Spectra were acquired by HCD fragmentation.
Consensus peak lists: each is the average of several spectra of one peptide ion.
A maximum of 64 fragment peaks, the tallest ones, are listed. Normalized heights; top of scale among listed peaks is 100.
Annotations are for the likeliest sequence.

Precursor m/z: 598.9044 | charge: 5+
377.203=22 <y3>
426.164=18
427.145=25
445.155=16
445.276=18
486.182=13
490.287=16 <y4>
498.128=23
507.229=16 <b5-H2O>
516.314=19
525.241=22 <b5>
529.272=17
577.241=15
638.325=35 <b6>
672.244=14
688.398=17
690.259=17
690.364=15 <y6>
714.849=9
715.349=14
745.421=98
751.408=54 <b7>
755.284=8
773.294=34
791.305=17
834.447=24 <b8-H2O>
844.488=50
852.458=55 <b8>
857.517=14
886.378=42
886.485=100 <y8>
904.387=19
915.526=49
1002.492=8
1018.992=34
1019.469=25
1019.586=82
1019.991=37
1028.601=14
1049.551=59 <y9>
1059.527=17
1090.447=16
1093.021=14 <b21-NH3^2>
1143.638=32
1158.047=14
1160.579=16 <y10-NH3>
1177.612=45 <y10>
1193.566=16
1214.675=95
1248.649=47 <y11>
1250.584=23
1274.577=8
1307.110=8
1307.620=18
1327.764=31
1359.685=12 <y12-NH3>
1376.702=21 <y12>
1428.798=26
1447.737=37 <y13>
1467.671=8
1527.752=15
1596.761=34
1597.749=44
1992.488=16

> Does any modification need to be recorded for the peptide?
Yes, the peptide has oxidation on M13.

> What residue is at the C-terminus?
Residue: lysine (K).

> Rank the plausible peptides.
NSHSVIITPGYGM(+15.99)AVAQAQYPVAEITEK (very high, 99%)

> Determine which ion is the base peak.
It is y8 at m/z 886.485: the last 8 residues (PVAEITEK), charge 1+.